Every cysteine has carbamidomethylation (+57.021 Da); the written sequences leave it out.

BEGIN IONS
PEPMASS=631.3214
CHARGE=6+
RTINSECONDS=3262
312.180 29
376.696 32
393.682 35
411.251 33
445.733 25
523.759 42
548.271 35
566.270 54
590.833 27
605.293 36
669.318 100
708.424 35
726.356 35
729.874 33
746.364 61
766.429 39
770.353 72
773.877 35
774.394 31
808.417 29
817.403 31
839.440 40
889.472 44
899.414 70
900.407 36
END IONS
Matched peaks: 566.270 = y_4, 770.353 = y_6 +GF, 899.414 = y_7 +E, 393.682 = b_6++, 523.759 = b_8++ +IF, 605.293 = b_9++ +Y, 669.318 = b_10++ +Q, 817.403 = b_13-NH3++
Rank 1: DERTFHIFYQLLSGAGEHLKSDLLLEGFNNYR
Confidence: uncertain

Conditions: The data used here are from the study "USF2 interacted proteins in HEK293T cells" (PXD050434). Material from Homo sapiens was analysed. Recorded for this sample: strain: HEK293T; material: cells; genotype: overexpression of GFP-USF2; treatment: GFP-Trap pull-down (bait GFP-USF2); extract: GFP-Trap eluate. Digestion: trypsin. How were the spectra acquired? On Orbitrap Exploris 240, using HCD.